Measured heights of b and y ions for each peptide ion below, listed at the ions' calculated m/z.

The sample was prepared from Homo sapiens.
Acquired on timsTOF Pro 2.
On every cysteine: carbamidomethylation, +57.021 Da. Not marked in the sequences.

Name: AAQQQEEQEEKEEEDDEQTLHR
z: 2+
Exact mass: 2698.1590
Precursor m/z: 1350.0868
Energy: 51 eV
m/e,Rel. Int.,Ion
654.368,0.65,y(5)
783.411,0.62,y(6)
898.438,1.00,y(7)
913.401,0.72,b(8)
1271.550,0.84,y(10)
1400.592,0.86,y(11)

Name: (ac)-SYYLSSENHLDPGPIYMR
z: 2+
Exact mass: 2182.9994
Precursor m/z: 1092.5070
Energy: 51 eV
m/e,Rel. Int.,Ion
456.177,0.66,b(3)
569.261,0.36,b(4)
656.293,0.93,b(5)
679.360,0.55,y(5)
736.381,0.61,y(6)
833.434,1.00,y(7)
948.461,0.86,y(8)
1312.647,0.43,y(11)

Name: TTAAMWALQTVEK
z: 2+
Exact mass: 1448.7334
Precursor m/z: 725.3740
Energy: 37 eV
m/e,Rel. Int.,Ion
276.155,0.33,y(2)
345.177,0.58,b(4)
375.224,0.34,y(3)
476.217,0.34,b(5)
476.271,0.33,y(4)
604.330,0.38,y(5)
662.297,0.35,b(6)
717.414,0.30,y(6)
733.334,0.29,b(7)
788.451,1.00,y(7)
846.418,0.07,b(8)
974.531,0.35,y(8)
1105.571,0.35,y(9)
1176.608,0.40,y(10)
1247.645,0.25,y(11)

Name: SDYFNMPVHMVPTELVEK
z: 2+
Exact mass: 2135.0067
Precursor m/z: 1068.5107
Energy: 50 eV
m/e,Rel. Int.,Ion
366.130,0.82,b(3)
513.198,0.81,b(4)
627.241,0.94,b(5)
758.281,0.61,b(6)
815.451,0.51,y(7)
914.519,1.00,y(8)
1045.560,0.10,y(9)
1091.462,0.96,b(9)
1182.619,0.87,y(10)
1321.570,0.28,b(11)

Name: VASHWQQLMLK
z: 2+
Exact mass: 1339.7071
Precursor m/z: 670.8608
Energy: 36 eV
m/e,Rel. Int.,Ion
391.237,0.57,y(3)
395.204,1.00,b(4)
504.321,0.71,y(4)
581.283,0.47,b(5)
709.342,0.95,b(6)
760.439,0.62,y(6)
837.400,0.91,b(7)
946.518,0.41,y(7)
950.484,0.31,b(8)
1081.525,0.65,b(9)
1170.609,0.14,y(9)
1194.609,0.48,b(10)
1241.646,0.05,y(10)

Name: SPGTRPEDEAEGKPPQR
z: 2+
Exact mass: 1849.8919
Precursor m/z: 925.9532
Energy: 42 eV
m/e,Rel. Int.,Ion
303.178,0.18,y(2)
497.283,0.46,y(4)
682.399,1.00,y(6)
840.385,0.43,b(8)
882.479,0.46,y(8)
1011.522,0.68,y(9)
1354.623,0.23,b(13)

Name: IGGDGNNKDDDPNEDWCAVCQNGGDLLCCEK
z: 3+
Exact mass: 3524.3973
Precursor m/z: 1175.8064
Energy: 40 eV
m/e,Rel. Int.,Ion
596.217,0.96,y(4)
709.301,0.62,y(5)
937.412,0.50,y(7)
985.405,1.00,y(16)++
1165.498,0.71,y(10)
1352.517,0.87,b(25)++

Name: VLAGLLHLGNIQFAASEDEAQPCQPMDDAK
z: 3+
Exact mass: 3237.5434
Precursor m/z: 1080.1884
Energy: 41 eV
m/e,Rel. Int.,Ion
531.223,0.81,y(9)++
579.244,0.74,y(5)
595.252,0.67,y(10)++
676.297,0.49,y(6)
688.906,0.48,b(13)++
990.015,0.42,b(19)++
1061.439,0.62,y(9)
1089.563,0.65,b(21)++
1183.007,1.00,y(21)++
1260.535,0.26,y(11)
1330.661,0.54,b(25)++

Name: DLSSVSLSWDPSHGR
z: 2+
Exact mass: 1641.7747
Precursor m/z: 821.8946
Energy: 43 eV
m/e,Rel. Int.,Ion
316.150,0.38,b(3)
403.182,0.80,b(4)
456.231,0.68,y(4)
553.284,1.00,y(5)
589.283,0.57,b(6)
668.311,0.52,y(6)
702.367,0.53,b(7)
789.399,0.24,b(8)
854.390,0.67,y(7)
941.422,0.59,y(8)
1054.506,0.35,y(9)
1141.538,0.62,y(10)
1240.607,0.16,y(11)

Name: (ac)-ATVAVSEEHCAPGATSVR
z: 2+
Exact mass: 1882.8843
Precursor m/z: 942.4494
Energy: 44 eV
m/e,Rel. Int.,Ion
533.304,0.63,y(5)
590.326,1.00,y(6)
687.378,0.64,y(7)
1197.521,0.84,b(11)
1294.573,0.34,b(12)